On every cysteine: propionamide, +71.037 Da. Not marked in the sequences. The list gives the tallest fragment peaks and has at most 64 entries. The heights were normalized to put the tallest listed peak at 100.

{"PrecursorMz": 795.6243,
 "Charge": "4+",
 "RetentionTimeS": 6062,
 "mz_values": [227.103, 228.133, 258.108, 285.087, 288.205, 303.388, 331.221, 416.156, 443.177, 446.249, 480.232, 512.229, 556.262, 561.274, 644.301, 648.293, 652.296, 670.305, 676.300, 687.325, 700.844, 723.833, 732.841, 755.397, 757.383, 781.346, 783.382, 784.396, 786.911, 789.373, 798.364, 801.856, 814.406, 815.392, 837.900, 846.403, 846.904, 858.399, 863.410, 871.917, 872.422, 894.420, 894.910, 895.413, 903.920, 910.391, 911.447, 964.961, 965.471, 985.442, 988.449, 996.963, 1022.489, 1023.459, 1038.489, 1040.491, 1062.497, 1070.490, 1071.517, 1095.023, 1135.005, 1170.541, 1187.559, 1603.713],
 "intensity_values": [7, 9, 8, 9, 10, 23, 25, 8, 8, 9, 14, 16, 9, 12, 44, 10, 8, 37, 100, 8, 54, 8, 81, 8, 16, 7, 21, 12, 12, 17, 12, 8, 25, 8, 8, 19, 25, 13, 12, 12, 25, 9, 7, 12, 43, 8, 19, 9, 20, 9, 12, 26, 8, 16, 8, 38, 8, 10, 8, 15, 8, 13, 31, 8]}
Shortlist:
#1 LPESENLQEFWDNLIGGVDM[+15.9949]VTDDDRR (0.90)
#2 PLESENLQEFWDNLIGGVDM[+15.9949]VTDDDRR (0.05)
These differ by one swap of neighbours.
Modified residues: oxidation on M20
Chemical formula: C135H207N37O50S
Calculated monoisotopic mass: 3178.4513 Da
Error: +5.3 ppm
Bond coverage: 15 of 26
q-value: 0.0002
Measured neutral mass: 3178.468 Da
Stretches of unproven order: L1-E5, I15-D19, M20-T22
Assigned peaks for the leading candidate: y2 at 331.221; y3 at 446.249; y4 at 561.274; y5 at 676.300; y8 at 1023.459; y8(2+) at 512.229; y13(2+) at 732.841; y14(2+) at 789.373; y15(2+) at 846.403; y16(2+) at 903.920; y17(2+) at 996.963; y18(2+) at 1070.490; y19(2+) at 1135.005; b5 at 556.262; b6 at 670.305; b7 at 783.382; b8 at 911.447; b9 at 1040.491; b10 at 1187.559; y7-18 at 858.399; y8-64(2+) at 480.232; y13-64(2+) at 700.844; y13-18(2+) at 723.833; y14-64(2+) at 757.383; y15-64(2+) at 814.406; y15-17(2+) at 837.900; y16-64(2+) at 871.917; y16-18(2+) at 894.910; y16-17(2+) at 895.413; y17-64(2+) at 964.961; y17-17(2+) at 988.449; y18-64(2+) at 1038.489; b6-18 at 652.296; b8-17 at 894.420; b9-18 at 1022.489; b10-17 at 1170.541; a7 at 755.397; internal-PE at 227.103; internal-NL at 228.133; internal-QE at 258.108; internal-WDN at 416.156; internal-PESE at 443.177; y15(2+) iso1 at 846.904; y16-64(2+) iso1 at 872.422

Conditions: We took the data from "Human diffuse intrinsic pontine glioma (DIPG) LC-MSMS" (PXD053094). Species of origin: Homo sapiens. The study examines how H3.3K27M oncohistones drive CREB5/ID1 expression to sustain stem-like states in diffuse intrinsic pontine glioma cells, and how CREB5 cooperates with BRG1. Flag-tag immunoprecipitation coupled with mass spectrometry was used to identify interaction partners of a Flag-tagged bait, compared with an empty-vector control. The proteins were cleaved with trypsin. These are HCD spectra acquired on Q Exactive HF.